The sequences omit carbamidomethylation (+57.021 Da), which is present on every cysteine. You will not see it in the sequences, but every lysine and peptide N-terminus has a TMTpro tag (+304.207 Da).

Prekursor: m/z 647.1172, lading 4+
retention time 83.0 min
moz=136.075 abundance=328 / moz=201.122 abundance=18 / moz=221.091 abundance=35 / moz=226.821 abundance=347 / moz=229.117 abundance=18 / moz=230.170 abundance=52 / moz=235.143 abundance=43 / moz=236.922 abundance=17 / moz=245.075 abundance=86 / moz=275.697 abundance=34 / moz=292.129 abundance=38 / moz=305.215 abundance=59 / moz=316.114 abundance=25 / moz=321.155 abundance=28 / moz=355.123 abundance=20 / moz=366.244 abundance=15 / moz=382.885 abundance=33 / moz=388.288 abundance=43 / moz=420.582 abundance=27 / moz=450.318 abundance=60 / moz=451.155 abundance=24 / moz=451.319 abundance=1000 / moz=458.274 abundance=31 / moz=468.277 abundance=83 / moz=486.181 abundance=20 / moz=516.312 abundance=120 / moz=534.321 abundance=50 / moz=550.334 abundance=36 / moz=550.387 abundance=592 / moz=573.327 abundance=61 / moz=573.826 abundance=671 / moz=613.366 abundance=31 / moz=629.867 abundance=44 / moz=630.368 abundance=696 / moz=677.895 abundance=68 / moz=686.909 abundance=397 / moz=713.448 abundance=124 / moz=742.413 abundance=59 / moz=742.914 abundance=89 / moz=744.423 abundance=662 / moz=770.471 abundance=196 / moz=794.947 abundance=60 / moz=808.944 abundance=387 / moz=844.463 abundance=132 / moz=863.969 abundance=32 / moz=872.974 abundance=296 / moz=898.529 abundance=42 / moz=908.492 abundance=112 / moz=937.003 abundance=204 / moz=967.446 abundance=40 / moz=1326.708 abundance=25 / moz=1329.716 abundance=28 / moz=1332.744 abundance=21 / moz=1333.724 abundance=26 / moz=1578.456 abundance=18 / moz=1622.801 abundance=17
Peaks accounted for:
- 451.32: y1 +K
- 550.39: y2 +V
- 275.70: y2^2+
- 713.45: y3 +Y
- 770.47: y4 +G
- 898.53: y6 +GA
- 1326.71: y10
- 468.28: b1 +Y
- 516.31: b3^2+ +MK
- 573.83: b4^2+ +D
- 630.37: b5^2+ +L
- 686.91: b6^2+ +L
- 744.42: b7^2+ +D
- 808.94: b8^2+ +E
- 844.46: b9^2+ +A
- 872.97: b10^2+ +G
- 908.49: b11^2+ +A
- 937.00: b12^2+ +G
- 863.97: b10-18^2+
- 201.12: int. DL-28
- 221.09: int. GY
- 229.12: int. DL
- 245.08: int. DE
- 292.13: int. AGY
- 316.11: int. DEA
- 136.08: immonium Y
- 305.22: intact tag
Top candidate: YMKDLLDEAGAGYVK (prob. 99%)
Chemical formula: C99[13C]21H192N20[15N]6O33S | Calculated mass: 2584.4392 Da | Precursor error: +0.2 ppm | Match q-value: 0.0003 | Order taken from the database: M2-K3

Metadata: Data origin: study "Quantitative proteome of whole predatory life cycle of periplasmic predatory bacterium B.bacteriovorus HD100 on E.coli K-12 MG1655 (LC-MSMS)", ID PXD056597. The sample comes from Bdellovibrio bacteriovorus HD100. Recorded for this sample: strain: HD100 and K-12 MG1655; material: cell pellet; genotype: wild type; medium: Ca/HEPES buffer. The proteins underwent trypsin digestion. Instrument for these spectra: Orbitrap Fusion Lumos.